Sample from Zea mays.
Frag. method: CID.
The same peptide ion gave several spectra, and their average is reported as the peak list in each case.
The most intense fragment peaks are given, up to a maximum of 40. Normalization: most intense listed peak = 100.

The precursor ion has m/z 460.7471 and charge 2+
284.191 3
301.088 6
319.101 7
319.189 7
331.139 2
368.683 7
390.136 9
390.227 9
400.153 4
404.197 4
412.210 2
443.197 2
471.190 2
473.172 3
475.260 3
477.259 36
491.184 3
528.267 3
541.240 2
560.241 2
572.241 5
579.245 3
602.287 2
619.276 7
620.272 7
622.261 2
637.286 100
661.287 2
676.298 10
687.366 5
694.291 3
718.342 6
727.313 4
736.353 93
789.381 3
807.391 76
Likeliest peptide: LAVC(+57.02)SAATK
Confidence: near certain
Modified residues: carbamidomethylation on C4 | Monoisotopic mass: 919.4797 Da | Stretches of unproven order: A7-K9
Fragment ions:
284.191: b3
301.088: int. C(+57.02)SA-H2O
319.101: int. C(+57.02)SA
319.189: y3
331.139: int. AVC(+57.02)
368.683: y7++
390.136: int. C(+57.02)SAA
390.227: y4
404.197: y8++
477.259: y5
602.287: b6
619.276: y6-H2O
637.286: y6
718.342: y7-H2O
736.353: y7
789.381: y8-H2O
807.391: y8